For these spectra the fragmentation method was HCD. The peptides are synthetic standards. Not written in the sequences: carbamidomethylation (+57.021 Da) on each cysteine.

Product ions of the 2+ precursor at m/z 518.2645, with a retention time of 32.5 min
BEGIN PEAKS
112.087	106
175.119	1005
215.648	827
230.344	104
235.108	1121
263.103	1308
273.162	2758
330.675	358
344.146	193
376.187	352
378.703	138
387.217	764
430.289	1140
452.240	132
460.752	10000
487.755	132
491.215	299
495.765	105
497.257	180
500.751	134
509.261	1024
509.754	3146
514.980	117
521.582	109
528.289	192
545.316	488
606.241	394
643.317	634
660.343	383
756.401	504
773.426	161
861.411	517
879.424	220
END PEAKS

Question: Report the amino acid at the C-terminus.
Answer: That is arginine (R).

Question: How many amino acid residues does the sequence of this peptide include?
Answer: Peptide length = 8 residues.

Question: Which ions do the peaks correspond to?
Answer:
112.09 → Imm-R-NH3
175.12 → y1
235.11 → a2
263.10 → b2
273.16 → y4++
330.68 → y5++
344.15 → int(LDD)
376.19 → b3
378.70 → y6-NH3++
387.22 → y6++
430.29 → y3
452.24 → y7-NH3++
460.75 → y7++
491.22 → b4
509.26 → precursor-H2O++
509.75 → precursor-NH3++
528.29 → y4-NH3
545.32 → y4
606.24 → b5
643.32 → y5-NH3
660.34 → y5
756.40 → y6-NH3
773.43 → y6
861.41 → b7

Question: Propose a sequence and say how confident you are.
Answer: DFLDDVRR
Confidence in the match: 0.99

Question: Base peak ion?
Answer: Peak at m/z 460.752, assigned y7++: the last 7 residues (FLDDVRR), charge 2+.

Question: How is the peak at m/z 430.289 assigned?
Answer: That peak, m/z 430.289, is y3: the last 3 residues (VRR), charge 1+.

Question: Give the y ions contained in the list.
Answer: y1, y3, y4, y5, y6 and y7.